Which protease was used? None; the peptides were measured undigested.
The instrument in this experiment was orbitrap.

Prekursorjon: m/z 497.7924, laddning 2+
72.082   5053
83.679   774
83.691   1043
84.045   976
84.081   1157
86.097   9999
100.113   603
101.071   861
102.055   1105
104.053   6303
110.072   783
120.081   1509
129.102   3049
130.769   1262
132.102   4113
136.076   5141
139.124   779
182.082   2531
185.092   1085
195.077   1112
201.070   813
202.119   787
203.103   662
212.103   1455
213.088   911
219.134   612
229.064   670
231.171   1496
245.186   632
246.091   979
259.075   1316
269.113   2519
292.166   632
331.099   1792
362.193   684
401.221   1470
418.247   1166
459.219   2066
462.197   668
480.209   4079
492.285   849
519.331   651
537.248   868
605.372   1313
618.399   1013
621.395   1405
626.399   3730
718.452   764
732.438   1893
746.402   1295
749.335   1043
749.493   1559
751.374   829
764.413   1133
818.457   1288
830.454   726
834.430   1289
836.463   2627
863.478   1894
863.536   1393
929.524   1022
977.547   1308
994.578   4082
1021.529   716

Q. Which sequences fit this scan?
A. MNKYKVVL, 99%

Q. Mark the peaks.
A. 132.102 is y1 | 231.171 is y2 | 621.395 is y5 | 749.493 is y6 | 863.536 is y7 | 246.091 is b2 | 537.248 is b4 | 764.413 is b6 | 863.478 is b7 | 229.064 is b2-NH3 | 746.402 is b6-H2O | 994.578 is precursor | 519.331 is internal KYKV | 72.082 is imm. V | 84.081 is imm. K-NH3 | 86.097 is imm. L/I | 104.053 is imm. M | 136.076 is imm. Y

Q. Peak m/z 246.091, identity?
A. The m/z 246.091 peak is b2, meaning the first 2 residues (MN), charge 1+.

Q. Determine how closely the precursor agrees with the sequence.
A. The m/z should be 497.7913 in theory, so the error is +2.1 ppm.